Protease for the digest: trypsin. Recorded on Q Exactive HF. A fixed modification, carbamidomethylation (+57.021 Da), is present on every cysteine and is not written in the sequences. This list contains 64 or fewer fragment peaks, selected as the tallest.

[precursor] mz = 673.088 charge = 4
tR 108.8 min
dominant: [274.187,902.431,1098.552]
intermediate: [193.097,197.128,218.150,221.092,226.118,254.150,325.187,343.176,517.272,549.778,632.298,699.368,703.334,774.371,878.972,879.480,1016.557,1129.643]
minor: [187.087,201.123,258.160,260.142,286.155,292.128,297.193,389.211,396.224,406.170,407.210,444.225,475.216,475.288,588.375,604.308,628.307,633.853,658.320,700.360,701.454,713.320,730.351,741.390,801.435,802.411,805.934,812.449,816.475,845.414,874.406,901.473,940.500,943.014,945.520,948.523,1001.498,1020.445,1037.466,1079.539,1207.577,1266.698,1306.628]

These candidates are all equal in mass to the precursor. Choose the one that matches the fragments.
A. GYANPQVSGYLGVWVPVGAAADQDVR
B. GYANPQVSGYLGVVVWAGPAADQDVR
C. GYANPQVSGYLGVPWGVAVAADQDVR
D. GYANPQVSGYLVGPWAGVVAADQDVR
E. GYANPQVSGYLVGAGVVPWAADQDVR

Selected: A, GYANPQVSGYLGVWVPVGAAADQDVR.

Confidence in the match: 0.99
Matched peaks: [(193.097, "a2"), (197.128, "internal VP"), (221.092, "b2"), (226.118, "internal PQ"), (254.150, "internal PVG"), (258.160, "internal VW-CO"), (274.187, "y2"), (286.155, "internal VW"), (292.128, "b3"), (325.187, "internal PQV"), (343.176, "internal GVW"), (389.211, "y3"), (396.224, "internal PVGAA"), (406.170, "b4"), (517.272, "y4"), (549.778, "y11++"), (632.298, "y5"), (703.334, "y6"), (713.320, "b7-NH3"), (730.351, "b7"), (774.371, "y7"), (845.414, "y8"), (874.406, "b9"), (902.431, "y9"), (1001.498, "y10"), (1020.445, "b10-NH3"), (1037.466, "b10"), (1098.552, "y11"), (1207.577, "b12"), (1306.628, "b13")]
Probably co-isolated: MKFTELHLAEDILSAVAK (3+), giving y2 218.150, b2 260.142, b3 407.210, y5 475.288, y7 701.454, y8 816.475, y9 945.520, y10 1016.557, y11 1129.643, y12 1266.698